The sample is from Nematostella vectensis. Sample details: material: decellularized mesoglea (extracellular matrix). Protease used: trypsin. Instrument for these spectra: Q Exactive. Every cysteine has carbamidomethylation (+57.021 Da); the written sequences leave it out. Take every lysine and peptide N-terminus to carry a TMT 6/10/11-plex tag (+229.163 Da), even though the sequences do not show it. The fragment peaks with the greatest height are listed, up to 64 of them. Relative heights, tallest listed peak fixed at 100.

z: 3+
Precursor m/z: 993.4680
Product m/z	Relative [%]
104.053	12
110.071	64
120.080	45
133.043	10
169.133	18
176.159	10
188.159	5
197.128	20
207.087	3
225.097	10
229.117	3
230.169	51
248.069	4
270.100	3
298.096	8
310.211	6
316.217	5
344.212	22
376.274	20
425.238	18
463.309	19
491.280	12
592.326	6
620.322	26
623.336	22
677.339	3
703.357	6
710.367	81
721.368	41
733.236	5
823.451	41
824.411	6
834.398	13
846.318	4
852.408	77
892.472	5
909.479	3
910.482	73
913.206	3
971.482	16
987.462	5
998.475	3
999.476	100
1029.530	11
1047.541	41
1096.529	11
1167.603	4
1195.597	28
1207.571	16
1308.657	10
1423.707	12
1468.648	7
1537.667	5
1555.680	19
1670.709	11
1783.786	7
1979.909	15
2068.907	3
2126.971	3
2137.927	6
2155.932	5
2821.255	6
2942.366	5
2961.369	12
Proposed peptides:
1. NFETMFPVIDSCTCHSISCSK (confident)
PTMs: only the fixed ones
Precursor mass error: -0.9 ppm
Matched intensity: 94%
Cleavages seen: 19 of 20
Precursor neutral mass: 2977.382 Da
Order taken from the database: C12-T13
Peaks accounted for:
999.476 b6
710.367 y4
852.408 b5
910.482 y6
110.071 H immonium
230.169 intact tag
120.080 F immonium
721.368 b4
1047.541 y7
823.451 y5
1195.597 b8
620.322 b3
623.336 y3
344.212 b1
197.128 int(PV)
376.274 y1
1555.680 y11
463.309 y2
169.133 int(PV-CO)
425.238 int(PVID)
1207.571 y8
971.482 a6
1979.909 y15
834.398 b5-H2O
491.280 b2
1423.707 b10
104.053 M immonium
1096.529 b7
1670.709 y12
1029.530 y7-H2O
133.043 C(cam) immonium
225.097 int(HS)
298.096 int(CH)
1783.786 y13
1468.648 y10
2137.927 b16-H2O
310.211 int(PVI)
703.357 b4-H2O
824.411 a5
592.326 a3
987.462 p-H2O(3+)
2155.932 b16
1537.667 y11-H2O
892.472 y6-H2O
316.217 a1
248.069 int(SC)
1167.603 a8
2126.971 y16
270.100 int(CH-CO)
207.087 int(HS-H2O)
229.117 int(ID)
2068.907 b15